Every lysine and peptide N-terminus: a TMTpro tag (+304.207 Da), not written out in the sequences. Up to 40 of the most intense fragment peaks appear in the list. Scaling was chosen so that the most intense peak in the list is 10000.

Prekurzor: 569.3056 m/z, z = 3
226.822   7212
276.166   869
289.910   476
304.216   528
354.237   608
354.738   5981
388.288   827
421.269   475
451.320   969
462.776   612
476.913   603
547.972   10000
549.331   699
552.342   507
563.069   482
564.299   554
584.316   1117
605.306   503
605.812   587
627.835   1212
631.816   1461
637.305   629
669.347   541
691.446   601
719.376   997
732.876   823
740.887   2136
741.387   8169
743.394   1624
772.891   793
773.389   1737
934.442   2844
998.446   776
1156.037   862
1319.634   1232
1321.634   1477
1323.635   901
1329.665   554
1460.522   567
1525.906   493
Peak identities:
y2(2+): 304.216
y3(2+): 354.738
y1: 451.320
y5(2+): 462.776
p-64(3+): 547.972
y8(2+): 584.316
y9(2+): 627.835
y3-17: 691.446
b7-64: 934.442
b7: 998.446
Likeliest peptide: M[+15.9949]SGGETDTRK
Confidence in the match: very strong
Could also be: none found
Modified residues: oxidation on M1 | Formula: C57[13C]14H122N16[15N]4O25S | Mass error: -0.7 ppm | Backbone bonds with an ion: 6 of 9 | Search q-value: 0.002 | Precursor neutral mass: 1704.895 Da | Order not fixed by the main ion series: G3-E5, T6-D7

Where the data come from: The sample was digested using trypsin. Mass spectrometer used: Orbitrap Fusion Lumos.